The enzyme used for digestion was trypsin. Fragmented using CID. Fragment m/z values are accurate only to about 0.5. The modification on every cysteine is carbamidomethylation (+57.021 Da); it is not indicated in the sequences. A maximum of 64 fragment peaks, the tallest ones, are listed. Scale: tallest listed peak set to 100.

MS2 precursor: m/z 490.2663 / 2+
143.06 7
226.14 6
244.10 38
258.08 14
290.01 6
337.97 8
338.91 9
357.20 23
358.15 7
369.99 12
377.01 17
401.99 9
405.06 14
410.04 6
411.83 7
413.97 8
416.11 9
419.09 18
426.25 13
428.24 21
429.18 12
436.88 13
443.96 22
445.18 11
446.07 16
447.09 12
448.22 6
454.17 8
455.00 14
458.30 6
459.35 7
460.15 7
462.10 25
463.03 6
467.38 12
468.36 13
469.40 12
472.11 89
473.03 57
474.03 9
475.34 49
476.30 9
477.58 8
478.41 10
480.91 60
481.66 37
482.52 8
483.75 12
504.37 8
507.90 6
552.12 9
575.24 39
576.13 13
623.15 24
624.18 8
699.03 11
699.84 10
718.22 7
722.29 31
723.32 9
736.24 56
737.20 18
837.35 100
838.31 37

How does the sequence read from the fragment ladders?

A neutral mass of 978.518 Da follows from the precursor at m/z 490.2663 with charge 2+.

Beginning at water plus a proton (19.018), read the y ions from the C-terminus:
y2 244.10: +225.08 = a gap, perhaps K/Q + P
y3 357.20: +113.10 = L/I
y4 428.24: +71.04 = A
y5 575.24: +147.00 = F
y6 722.29: +147.05 = F
y7 837.35: +115.06 = D
Between the last y ion and the whole peptide (MH+): 142.18 = a gap consistent with A + A

b series read N-terminus first; origin at a proton (1.007):
b2 143.06: +142.05 = a gap consistent with A + A
b3 258.08: +115.02 = D
b4 405.06: +146.98 = F
b5 552.12: +147.06 = F
b6 623.15: +71.03 = A
b7 736.24: +113.09 = L/I
The whole peptide (MH+ - H2O) lies 225.27 above the last b ion, matching a gap, perhaps K/Q + P

That gives (142.05 Da)DFFAL(225.08 Da); these steps do not settle the rest. L stands for leucine or isoleucine, which have the same mass.

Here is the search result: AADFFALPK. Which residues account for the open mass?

AA weighs 142.074, for the gap of 142.05.
PK weighs 225.148, for the gap of 225.08.
Calculated mass 978.517 Da; observed 978.518 Da.

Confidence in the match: confident, 99%
Explained peaks:
143.06  b2
226.14  y2-H2O
244.10  y2
258.08  b3
357.20  y3
358.15  y3 isotope
405.06  b4
419.09  y7++
428.24  y4
480.91  parent-H2O++
552.12  b5
575.24  y5
576.13  y5 isotope
623.15  b6
624.18  b6 isotope
718.22  b7-H2O
722.29  y6
723.32  y6 isotope
736.24  b7
737.20  b7 isotope
837.35  y7
838.31  y7 isotope